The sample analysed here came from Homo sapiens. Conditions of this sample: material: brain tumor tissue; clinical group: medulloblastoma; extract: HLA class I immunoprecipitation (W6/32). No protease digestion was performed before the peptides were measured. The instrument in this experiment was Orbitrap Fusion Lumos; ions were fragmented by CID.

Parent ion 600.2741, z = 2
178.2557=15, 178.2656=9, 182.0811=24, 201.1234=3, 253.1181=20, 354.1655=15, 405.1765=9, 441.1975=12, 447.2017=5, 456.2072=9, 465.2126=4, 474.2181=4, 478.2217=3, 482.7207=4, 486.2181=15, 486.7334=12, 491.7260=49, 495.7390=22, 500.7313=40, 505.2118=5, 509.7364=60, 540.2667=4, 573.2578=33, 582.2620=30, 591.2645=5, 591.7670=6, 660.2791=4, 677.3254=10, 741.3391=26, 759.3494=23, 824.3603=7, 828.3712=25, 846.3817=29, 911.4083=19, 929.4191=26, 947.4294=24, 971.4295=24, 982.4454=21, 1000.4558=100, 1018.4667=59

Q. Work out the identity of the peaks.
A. y1 182.08 | y2 253.12 | y3 354.17 | y4 441.20 | y5 540.27 | y6 677.33 | y7 824.36 | y8 971.43 | y8++ 486.22 | b5 660.28 | b6 759.35 | b7 846.38 | b8 947.43 | b8++ 474.22 | b9 1018.47 | b9++ 509.74 | b4-H2O 505.21 | b6-H2O 741.34 | b7-H2O 828.37 | b8-H2O 929.42 | b8-H2O++ 465.21 | b9-H2O 1000.46 | b9-H2O++ 500.73 | a2 201.12 | parent-H2O++ 591.26 | parent-H2O++ M+1 591.77

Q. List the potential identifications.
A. EVFM(ox)HVSTAY [99%]

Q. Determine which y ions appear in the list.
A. y1, y2, y3, y4, y5, y6, y7 and y8.

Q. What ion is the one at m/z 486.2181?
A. That peak, m/z 486.2181, is y8++: the last 8 residues (FMHVSTAY), charge 2+.

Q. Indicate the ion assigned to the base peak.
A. The signal at m/z 1000.4558 corresponds to b9-H2O, namely the first 9 residues (EVFMHVSTA), charge 1+ after loss of water.

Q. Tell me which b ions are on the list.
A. b5, b6, b7, b8 and b9.